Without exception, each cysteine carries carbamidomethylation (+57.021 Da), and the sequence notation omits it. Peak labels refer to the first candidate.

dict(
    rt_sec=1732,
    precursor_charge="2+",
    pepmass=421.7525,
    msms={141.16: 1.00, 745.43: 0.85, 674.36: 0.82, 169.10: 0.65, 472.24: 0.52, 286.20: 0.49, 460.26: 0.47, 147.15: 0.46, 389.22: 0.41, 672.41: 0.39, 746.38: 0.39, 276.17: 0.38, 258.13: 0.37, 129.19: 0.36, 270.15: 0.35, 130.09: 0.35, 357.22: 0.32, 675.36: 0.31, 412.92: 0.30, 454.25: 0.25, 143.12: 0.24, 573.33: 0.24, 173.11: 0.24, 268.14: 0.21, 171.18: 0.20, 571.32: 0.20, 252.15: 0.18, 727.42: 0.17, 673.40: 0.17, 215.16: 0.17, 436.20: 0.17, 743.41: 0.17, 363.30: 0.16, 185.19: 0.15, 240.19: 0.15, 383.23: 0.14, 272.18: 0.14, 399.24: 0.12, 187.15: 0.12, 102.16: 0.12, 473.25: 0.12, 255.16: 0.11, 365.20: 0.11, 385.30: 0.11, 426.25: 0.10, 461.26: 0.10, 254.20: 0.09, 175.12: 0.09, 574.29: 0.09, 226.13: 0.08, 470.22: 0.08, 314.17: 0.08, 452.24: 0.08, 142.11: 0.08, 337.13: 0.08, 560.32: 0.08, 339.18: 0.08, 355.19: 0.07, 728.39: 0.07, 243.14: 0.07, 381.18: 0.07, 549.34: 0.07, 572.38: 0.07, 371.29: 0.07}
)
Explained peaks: a(2) = 141.16, y(1) = 147.15, b(2) = 169.10, b(3)-H2O = 252.15, b(3) = 270.15, y(2) = 276.17, a(4) = 355.19, b(4)-H2O = 365.20, y(3)-H2O = 371.29, b(4) = 383.23, y(3) = 389.22, precursor-H2O++ = 412.92, a(5) = 426.25, b(5)-H2O = 436.20, b(5) = 454.25, y(4) = 460.26, y(4) isotope = 461.26, b(6)-H2O = 549.34, y(5) = 573.33, y(5) isotope = 574.29, y(6) = 674.36, y(6) isotope = 675.36, y(7)-H2O = 727.42, y(7) = 745.43, y(7) isotope = 746.38
Rank 1: PATLALEK (99%)
Modifications: none
Formula: C38H67N9O12
Calculated mass: 841.4909 Da
Precursor mass error: -0.6 ppm
Matched intensity: 54%
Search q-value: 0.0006
Source protein: Titin (TTN, Q8WZ42)
Organism: Homo sapiens
Observed mass: 841.490 Da
Stretches of unproven order: none

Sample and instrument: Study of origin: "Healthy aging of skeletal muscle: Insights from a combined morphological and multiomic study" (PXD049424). Origin (species): Homo sapiens. The sample: material: skeletal muscle biopsy; clinical group: healthy (no neuromuscular disorder); extract: whole tissue protein lysate, tryptic digest. Protein cleavage by trypsin. Instrument and fragmentation method: Orbitrap Fusion Lumos, HCD. Expect fragment mass errors of up to 0.5 m/z.